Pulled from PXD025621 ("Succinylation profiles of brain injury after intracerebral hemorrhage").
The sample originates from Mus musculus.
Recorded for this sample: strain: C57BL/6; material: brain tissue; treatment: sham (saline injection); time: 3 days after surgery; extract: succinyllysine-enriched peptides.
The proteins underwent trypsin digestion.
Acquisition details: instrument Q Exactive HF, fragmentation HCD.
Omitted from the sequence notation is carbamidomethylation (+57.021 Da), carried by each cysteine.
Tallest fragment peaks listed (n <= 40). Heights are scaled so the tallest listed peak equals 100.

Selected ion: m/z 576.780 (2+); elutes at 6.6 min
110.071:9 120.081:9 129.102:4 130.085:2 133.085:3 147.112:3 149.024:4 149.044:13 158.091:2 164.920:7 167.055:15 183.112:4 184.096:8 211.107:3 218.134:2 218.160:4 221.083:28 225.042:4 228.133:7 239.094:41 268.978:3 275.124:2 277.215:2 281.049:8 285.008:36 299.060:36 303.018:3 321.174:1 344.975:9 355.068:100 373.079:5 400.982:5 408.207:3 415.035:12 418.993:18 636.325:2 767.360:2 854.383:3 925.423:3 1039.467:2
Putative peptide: LNASMK[Succinyl]SSSK, uncertain, 40%
Fragment ions:
129.102	y1-H2O
130.085	y1-NH3
147.112	y1
211.107	b2-NH3
228.133	b2
321.174	y3
408.207	y4
636.325	y5
767.360	y6
854.383	y7
925.423	y8
1039.467	y9